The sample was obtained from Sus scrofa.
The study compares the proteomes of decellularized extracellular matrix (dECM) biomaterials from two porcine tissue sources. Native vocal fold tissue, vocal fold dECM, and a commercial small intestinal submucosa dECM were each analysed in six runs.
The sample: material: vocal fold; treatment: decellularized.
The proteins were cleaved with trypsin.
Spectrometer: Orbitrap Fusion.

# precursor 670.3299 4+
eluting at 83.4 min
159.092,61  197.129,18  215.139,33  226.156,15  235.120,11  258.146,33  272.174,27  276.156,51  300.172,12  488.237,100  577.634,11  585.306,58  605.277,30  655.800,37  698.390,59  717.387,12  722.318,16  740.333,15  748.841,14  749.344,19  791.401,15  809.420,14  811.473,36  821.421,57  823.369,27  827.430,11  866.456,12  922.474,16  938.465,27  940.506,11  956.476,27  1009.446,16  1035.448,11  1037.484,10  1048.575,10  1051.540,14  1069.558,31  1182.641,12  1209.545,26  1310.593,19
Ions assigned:
m/z 159.092: imm. W
m/z 197.129: internal VP
m/z 215.139: a(2)
m/z 226.156: internal PK
m/z 235.120: internal PH
m/z 258.146: y(2)-H2O
m/z 276.156: y(2)
m/z 300.172: internal LW
m/z 488.237: y(4)
m/z 585.306: internal PKPDF
m/z 605.277: y(11)^2
m/z 655.800: y(12)^2
m/z 698.390: internal PKPDFI
m/z 740.333: y(13)-NH3^2
m/z 748.841: y(13)^2
m/z 749.344: y(13)^2 M+1
m/z 791.401: b(7)-H2O
m/z 821.421: y(7)
m/z 922.474: y(8)
m/z 938.465: b(8)-H2O
m/z 956.476: b(8)
m/z 1037.484: y(9)
m/z 1051.540: b(9)-H2O
m/z 1069.558: b(9)
m/z 1182.641: b(10)
m/z 1209.545: y(11)
m/z 1310.593: y(12)
Leading candidate: EIEPKPDFILWTGDDTPHVPDEK (confidence 90%)
PTMs: none | Explained intensity: 79% | Bond coverage: 10 of 22 | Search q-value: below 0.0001 | Neutral mass: 2677.290 Da | Residues whose order the peaks leave open: E1-F8, G13-D14, P17-V19, P20-D21, E22-K23